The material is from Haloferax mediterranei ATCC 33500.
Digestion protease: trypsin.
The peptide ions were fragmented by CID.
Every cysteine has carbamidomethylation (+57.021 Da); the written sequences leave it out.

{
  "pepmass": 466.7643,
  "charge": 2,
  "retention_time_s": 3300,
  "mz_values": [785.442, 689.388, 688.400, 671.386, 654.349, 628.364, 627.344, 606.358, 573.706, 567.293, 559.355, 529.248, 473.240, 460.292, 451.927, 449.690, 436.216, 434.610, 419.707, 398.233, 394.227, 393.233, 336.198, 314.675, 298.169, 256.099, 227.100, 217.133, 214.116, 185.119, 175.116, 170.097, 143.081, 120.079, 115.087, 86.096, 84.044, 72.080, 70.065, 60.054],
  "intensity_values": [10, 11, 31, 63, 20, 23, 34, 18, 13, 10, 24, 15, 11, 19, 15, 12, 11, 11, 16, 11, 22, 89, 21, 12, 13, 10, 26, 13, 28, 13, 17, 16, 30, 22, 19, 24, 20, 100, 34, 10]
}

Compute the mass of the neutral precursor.
Neutral mass: 931.514 Da; formula: (m/z − 1.00728) × 2.

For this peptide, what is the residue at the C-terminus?
Arginine (R)

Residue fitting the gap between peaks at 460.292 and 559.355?
The residue mass of valine (V) is 99.068, which matches the gap of 99.063.

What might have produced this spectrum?
FPEVATLR (prob. 99%)

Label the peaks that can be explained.
m/z 175.12: y1
m/z 460.29: y4
m/z 559.36: y5
m/z 688.40: y6
m/z 785.44: y7
m/z 393.23: y7++
m/z 473.24: b4
m/z 217.13: a2
m/z 70.07: immonium P
m/z 72.08: immonium V
m/z 84.04: immonium E-H2O
m/z 86.10: immonium L/I
m/z 120.08: immonium F

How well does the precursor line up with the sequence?
Theoretical m/z 466.7636; mass error +1.4 ppm.

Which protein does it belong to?
AsnC family transcriptional regulator (lrp, I3R427), residues 88 to 95.

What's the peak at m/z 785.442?
m/z 785.442 is due to y7, that is, the last 7 residues (PEVATLR), charge 1+.

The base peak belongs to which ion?
m/z 72.080 is immonium V: the immonium ion of valine.